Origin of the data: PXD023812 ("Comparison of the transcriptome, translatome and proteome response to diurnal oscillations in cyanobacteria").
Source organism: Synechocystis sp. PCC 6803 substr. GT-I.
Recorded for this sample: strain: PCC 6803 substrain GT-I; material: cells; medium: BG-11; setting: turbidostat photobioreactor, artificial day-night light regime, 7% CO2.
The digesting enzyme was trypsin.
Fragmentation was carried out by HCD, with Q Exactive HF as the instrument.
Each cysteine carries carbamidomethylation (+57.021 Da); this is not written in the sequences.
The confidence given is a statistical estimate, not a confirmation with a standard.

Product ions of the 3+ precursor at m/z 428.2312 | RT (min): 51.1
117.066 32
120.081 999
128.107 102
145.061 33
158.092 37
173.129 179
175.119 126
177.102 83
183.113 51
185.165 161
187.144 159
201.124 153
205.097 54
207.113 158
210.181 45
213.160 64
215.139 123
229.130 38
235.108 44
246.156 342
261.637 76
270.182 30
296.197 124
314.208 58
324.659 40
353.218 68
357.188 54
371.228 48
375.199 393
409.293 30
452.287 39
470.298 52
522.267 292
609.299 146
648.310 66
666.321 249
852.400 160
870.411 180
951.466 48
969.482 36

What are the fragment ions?
* 175.12 = y(1)
* 246.16 = y(2)
* 375.20 = y(3)
* 522.27 = y(4)
* 261.64 = y(4)^2
* 609.30 = y(5)
* 666.32 = y(6)
* 870.41 = y(8)
* 969.48 = y(9)
* 201.12 = b(2)
* 314.21 = b(3)
* 470.30 = b(5)
* 158.09 = y(1)-NH3
* 229.13 = y(2)-NH3
* 357.19 = y(3)-H2O
* 648.31 = y(6)-H2O
* 324.66 = y(6)-H2O^2
* 852.40 = y(8)-H2O
* 951.47 = y(9)-H2O
* 183.11 = b(2)-H2O
* 296.20 = b(3)-H2O
* 452.29 = b(5)-H2O
* 173.13 = a(2)
* 117.07 = internal GS-CO
* 145.06 = internal GS
* 177.10 = internal GF-CO
* 185.17 = internal LV-CO
* 187.14 = internal TL-CO
* 205.10 = internal GF
* 207.11 = internal SF-CO
* 213.16 = internal LV
* 215.14 = internal TL
* 235.11 = internal SF
* 270.18 = internal LVG
* 371.23 = internal TLVG
* 120.08 = imm F

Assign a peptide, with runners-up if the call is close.
VTLVGFGSFEAR, probability 99%